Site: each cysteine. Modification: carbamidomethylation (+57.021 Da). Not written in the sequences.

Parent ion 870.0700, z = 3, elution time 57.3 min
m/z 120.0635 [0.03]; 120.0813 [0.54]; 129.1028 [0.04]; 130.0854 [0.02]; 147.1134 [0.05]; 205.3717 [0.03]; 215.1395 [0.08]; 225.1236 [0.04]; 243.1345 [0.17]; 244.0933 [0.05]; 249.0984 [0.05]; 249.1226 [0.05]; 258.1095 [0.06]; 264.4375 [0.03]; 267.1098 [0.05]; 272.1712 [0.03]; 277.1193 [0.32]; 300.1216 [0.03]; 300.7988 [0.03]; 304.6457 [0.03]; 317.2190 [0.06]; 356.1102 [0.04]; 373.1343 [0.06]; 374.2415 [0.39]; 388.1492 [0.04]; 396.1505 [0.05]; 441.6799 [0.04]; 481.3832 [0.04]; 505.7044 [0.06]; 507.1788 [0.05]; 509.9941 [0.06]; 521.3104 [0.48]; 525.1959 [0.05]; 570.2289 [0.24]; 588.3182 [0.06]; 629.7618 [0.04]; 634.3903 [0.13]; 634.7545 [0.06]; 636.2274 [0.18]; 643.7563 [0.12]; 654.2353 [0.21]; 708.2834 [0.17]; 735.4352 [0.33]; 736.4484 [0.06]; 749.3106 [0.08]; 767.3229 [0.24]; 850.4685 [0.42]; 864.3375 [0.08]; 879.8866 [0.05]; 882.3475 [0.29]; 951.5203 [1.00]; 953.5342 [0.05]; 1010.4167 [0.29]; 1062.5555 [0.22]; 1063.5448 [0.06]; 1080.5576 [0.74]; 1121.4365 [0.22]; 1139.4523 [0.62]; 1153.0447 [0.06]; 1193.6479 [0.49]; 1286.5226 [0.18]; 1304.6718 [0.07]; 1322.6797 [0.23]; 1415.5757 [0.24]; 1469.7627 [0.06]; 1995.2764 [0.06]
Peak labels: {"147.1134": "y1 +K", "317.2190": "y3 +GL", "374.2415": "y4 +G", "521.3104": "y5 +F", "634.3903": "y6 +L", "735.4352": "y7 +T", "850.4685": "y8 +D", "951.5203": "y9 +T", "1080.5576": "y10 +E", "1193.6479": "y11 +L", "1322.6797": "y12 +E", "1469.7627": "y13 +F", "267.1098": "b2 +EH", "396.1505": "b3 +E", "525.1959": "b4 +E", "654.2353": "b5 +E", "767.3229": "b6 +L", "882.3475": "b7 +D", "441.6799": "b7 2+", "1010.4167": "b8 +Q", "505.7044": "b8 2+", "1139.4523": "b9 +E", "570.2289": "b9 2+", "1286.5226": "b10 +F", "643.7563": "b10 2+", "1415.5757": "b11 +E", "708.2834": "b11 2+", "879.8866": "b14 2+ +LET", "129.1028": "y1-H2O", "130.0854": "y1-NH3", "1062.5555": "y10-H2O", "1063.5448": "y10-NH3", "588.3182": "y11-H2O 2+", "1304.6718": "y12-H2O", "249.0984": "b2-H2O", "507.1788": "b4-H2O", "636.2274": "b5-H2O", "749.3106": "b6-H2O", "864.3375": "b7-H2O", "1121.4365": "b9-H2O", "634.7545": "b10-H2O 2+", "215.1395": "internal TL", "225.1236": "internal EL-H2O", "243.1345": "internal EL", "244.0933": "internal DQ", "249.1226": "internal EF-CO", "258.1095": "internal QE", "277.1193": "internal EF", "373.1343": "internal DQE", "120.0813": "imm. F"}
Putative IDs:
  EHEEELDQEFELETDTLFGGLK (99%)
Modifications: none
Theoretical neutral mass: 2607.1864 Da
Error: +0.7 ppm
Backbone bonds with an ion: 19 of 21
Protein: Protein-cysteine N-palmitoyltransferase HHAT (HHAT, Q5VTY9)
Neutral mass: 2607.188 Da
Order taken from the database: E1-H2, G20-L21

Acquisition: Organism: Homo sapiens. Proteins were subjected to digestion with trypsin. Method used for fragmentation: HCD.